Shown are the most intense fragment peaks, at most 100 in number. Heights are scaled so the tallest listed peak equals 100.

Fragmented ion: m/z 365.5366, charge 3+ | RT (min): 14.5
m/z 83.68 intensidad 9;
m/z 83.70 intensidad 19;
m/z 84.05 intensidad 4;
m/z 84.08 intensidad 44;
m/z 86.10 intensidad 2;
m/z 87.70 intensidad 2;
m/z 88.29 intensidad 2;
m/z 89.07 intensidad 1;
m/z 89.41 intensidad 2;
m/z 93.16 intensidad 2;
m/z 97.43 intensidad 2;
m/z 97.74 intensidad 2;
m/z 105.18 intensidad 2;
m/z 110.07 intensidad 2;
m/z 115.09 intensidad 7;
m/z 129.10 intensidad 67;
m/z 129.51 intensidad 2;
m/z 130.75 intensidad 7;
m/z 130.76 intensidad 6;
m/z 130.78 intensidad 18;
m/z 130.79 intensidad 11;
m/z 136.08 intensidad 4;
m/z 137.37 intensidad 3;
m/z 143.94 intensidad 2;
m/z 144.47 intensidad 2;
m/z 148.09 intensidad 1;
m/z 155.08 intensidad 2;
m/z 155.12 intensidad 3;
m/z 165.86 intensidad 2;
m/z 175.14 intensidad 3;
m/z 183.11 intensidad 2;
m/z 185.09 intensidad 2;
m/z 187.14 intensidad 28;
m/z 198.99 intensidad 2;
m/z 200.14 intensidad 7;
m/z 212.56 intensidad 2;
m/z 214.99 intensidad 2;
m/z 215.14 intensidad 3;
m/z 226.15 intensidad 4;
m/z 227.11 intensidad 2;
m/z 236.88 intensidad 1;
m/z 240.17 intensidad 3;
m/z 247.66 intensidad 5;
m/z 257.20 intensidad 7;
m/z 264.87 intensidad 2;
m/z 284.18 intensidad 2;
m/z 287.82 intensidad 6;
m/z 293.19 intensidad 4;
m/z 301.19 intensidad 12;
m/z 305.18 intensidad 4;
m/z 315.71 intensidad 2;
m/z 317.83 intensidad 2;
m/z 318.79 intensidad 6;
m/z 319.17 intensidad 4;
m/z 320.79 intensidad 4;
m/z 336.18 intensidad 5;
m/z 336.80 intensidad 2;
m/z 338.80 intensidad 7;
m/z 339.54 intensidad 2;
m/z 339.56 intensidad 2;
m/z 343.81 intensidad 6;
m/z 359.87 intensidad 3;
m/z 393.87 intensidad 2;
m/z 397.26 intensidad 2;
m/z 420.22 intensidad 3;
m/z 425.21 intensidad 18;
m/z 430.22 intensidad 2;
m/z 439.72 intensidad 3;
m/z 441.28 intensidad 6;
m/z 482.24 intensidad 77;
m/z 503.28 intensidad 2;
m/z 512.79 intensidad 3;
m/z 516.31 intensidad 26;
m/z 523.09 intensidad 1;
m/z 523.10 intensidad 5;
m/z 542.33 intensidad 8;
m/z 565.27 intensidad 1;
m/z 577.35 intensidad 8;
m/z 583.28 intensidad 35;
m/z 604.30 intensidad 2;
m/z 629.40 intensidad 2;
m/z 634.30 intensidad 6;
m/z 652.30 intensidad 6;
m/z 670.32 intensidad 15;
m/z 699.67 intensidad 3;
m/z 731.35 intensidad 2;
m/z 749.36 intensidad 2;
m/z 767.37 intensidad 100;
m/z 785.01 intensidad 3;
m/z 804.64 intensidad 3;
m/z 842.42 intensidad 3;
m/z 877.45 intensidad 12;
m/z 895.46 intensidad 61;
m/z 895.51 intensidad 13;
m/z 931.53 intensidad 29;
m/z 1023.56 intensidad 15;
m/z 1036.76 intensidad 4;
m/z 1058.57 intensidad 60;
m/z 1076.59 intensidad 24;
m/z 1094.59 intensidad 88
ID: AKKPSTGSRY - 0.99
Calculated mass: 1093.5880 Da
Bond coverage: 7 of 9
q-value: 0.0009
Protein match: Condensin complex subunit 1 (NCAPD2, Q15021)
Location: 1316-1325
Neutral mass: 1093.588 Da
Order taken from the database: S8-Y10
Fragment matches: 767.37: y7, 1094.59: precursor, 482.24: y4, 895.46: y8, 84.08: K-NH3 immonium, 583.28: y5, 425.21: y3, 670.32: y6, 1023.56: y9, 895.51: b9-H2O, 877.45: y8-H2O, 200.14: b2, 652.30: y6-H2O, 441.28: internal KKPS, 247.66: b5-H2O 2+, 136.08: Y immonium, 439.72: y8-NH3 2+, 749.36: y7-H2O, 503.28: y9-H2O 2+, 183.11: b2-NH3, 565.27: y5-H2O

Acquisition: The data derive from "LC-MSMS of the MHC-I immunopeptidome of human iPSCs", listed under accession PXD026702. The sample was obtained from Homo sapiens. Prep note: protease digestion skipped. Acquisition was done on Q Exactive HF.